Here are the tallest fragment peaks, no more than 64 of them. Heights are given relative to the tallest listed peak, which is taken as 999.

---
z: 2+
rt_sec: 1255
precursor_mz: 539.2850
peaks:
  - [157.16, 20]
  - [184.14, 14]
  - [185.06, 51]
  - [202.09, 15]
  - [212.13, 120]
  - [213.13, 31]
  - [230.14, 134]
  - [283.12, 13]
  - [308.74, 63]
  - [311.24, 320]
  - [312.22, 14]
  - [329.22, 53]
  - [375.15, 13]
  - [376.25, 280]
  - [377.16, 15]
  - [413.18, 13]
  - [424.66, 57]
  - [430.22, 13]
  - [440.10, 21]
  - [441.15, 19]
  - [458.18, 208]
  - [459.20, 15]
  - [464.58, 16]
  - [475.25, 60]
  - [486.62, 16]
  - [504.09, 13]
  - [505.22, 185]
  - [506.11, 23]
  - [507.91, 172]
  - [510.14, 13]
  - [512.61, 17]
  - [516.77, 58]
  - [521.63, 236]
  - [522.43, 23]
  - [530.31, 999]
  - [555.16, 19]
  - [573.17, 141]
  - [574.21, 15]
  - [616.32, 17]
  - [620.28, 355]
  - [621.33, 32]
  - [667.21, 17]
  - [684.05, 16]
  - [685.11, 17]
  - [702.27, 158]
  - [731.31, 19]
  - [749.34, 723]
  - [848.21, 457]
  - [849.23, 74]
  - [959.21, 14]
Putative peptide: QTVEDEK[TMT6plex] (0.99)
PTMs: a TMT 6/10/11-plex tag on K7
Mass error: +0.2 ppm
Bonds covered: 6 of 6
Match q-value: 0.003
Identified fragments: b(2)-H2O = 212.13, b(2) = 230.14, b(3)-H2O = 311.24, b(3) = 329.22, y(1) = 376.25, y(1)+i = 377.16, y(5)^2 = 424.66, b(4)-H2O = 440.10, b(4) = 458.18, b(4)+i = 459.20, y(6)^2 = 475.25, y(2) = 505.22, y(2)+i = 506.11, precursor-H2O^2 = 530.31, b(5) = 573.17, b(5)+i = 574.21, y(3) = 620.28, y(3)+i = 621.33, b(6) = 702.27, y(4) = 749.34

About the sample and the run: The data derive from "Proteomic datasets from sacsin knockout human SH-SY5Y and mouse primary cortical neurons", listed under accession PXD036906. Species sampled: Mus musculus. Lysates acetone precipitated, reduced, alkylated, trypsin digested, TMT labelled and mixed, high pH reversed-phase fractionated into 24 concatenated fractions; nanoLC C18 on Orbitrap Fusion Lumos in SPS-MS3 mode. Digestion was done with trypsin. Method used for fragmentation: CID. Fragment m/z values are accurate only to about 0.5.